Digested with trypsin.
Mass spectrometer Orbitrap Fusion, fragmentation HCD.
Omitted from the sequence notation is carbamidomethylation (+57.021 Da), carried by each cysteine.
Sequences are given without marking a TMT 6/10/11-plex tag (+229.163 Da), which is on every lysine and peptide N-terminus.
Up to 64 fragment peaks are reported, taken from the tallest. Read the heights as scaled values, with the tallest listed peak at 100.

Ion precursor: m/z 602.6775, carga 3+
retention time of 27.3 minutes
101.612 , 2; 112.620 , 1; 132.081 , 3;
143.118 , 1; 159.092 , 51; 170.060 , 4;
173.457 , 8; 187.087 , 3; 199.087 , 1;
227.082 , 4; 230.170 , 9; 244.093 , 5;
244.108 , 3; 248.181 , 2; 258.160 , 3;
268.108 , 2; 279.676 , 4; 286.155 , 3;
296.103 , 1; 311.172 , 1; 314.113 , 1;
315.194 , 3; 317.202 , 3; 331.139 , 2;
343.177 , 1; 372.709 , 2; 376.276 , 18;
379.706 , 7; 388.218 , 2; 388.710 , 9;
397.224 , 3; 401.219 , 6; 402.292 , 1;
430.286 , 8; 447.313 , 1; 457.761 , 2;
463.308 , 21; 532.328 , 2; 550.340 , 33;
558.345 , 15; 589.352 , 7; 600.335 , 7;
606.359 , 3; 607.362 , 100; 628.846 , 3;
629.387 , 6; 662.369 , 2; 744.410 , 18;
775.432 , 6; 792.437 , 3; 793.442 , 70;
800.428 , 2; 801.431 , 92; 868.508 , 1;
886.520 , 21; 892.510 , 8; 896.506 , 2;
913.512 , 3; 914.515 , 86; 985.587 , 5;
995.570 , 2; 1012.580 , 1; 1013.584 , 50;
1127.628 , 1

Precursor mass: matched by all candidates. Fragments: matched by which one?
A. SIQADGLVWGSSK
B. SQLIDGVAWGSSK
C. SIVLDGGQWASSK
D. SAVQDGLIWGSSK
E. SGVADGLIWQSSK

A
Ion matches (b and y): 15 for A, 9 for B, 5 for C, 8 for D and 4 for E.

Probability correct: 99%
Ion assignments:
159.092: W immonium
230.170: intact tag
244.093: int(ADG)
244.108: int(WG)
258.160: int(VW-CO)
286.155: int(VW)
317.202: b_1
331.139: int(WGS)
343.177: int(VWG)
376.276: y_1
388.218: y_5-H2O++
388.710: y_5-NH3++
397.224: y_5++
402.292: a_2
430.286: b_2
463.308: y_2
532.328: y_3-H2O
550.340: y_3
558.345: b_3
589.352: y_4-H2O
607.362: y_4
629.387: b_4
744.410: b_5
775.432: y_5-H2O
793.442: y_5
801.431: b_6
886.520: a_7
892.510: y_6
896.506: b_7-H2O
914.515: b_7
985.587: a_8
995.570: b_8-H2O
1013.584: b_8